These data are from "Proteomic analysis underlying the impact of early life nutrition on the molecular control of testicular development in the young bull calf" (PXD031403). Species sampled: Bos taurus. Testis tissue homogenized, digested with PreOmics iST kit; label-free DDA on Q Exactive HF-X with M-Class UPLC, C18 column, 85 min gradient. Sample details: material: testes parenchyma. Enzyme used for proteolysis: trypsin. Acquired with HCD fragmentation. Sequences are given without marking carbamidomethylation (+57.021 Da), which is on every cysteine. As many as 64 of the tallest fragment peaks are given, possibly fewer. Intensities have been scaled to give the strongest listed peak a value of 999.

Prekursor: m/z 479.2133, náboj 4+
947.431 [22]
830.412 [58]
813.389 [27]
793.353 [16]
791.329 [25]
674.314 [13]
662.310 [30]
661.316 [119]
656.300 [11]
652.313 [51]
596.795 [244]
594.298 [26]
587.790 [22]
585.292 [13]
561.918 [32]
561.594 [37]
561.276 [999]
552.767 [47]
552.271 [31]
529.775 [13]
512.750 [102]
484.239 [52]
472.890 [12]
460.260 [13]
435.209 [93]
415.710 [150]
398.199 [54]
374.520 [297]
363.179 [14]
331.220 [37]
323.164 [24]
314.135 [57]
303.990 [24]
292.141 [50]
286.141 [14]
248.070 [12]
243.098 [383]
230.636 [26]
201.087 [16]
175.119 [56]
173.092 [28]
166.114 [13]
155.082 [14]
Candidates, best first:
1. ACPEEDRPEEDREGPK, probability 60%
2. something unlisted, probability 40%
Measured neutral mass: 1912.824 Da
What each peak is: y7 830.412; y7(2+) 415.710; y13(2+) 793.353; y14(3+) 561.594; y7-NH3 813.389